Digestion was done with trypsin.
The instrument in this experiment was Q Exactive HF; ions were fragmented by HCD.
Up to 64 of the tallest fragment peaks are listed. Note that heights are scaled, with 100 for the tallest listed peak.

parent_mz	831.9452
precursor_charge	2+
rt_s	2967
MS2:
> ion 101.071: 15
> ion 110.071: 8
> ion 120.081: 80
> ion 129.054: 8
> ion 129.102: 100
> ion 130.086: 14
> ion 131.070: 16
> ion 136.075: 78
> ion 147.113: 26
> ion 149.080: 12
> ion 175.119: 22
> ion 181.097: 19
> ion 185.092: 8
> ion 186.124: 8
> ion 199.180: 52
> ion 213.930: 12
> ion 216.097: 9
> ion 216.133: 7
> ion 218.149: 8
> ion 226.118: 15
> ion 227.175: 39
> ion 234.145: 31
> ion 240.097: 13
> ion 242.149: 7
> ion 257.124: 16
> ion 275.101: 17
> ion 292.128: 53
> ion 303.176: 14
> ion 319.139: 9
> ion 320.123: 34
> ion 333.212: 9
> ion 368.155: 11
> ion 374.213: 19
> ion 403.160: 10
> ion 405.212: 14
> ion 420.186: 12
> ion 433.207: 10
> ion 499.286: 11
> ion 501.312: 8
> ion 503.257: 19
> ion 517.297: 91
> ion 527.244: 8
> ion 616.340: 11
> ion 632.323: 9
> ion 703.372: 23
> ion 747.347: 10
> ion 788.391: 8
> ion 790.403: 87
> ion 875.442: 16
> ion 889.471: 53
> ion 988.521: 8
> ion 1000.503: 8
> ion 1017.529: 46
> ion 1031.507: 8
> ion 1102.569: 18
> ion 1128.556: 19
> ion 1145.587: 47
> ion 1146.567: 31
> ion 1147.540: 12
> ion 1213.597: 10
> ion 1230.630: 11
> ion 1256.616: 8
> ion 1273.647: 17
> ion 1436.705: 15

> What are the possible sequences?
LIYQQQVSSLEAQR
Posterior probability: 99%
Close rivals: none

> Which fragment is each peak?
y7: 790.403
Imm-Y: 136.075
y8: 889.471
a2: 199.180
y10: 1145.587
y9: 1017.529
b2: 227.175
y6: 703.372
y1: 175.119
y10-17: 1128.556
y4: 503.257
y3: 374.213
y11: 1273.647
y12: 1436.705
Imm-Q: 101.071
y2: 303.176
int IYQ: 405.212
int YQQ: 420.186
y5: 616.340
y9-17: 1000.503
y11-17: 1256.616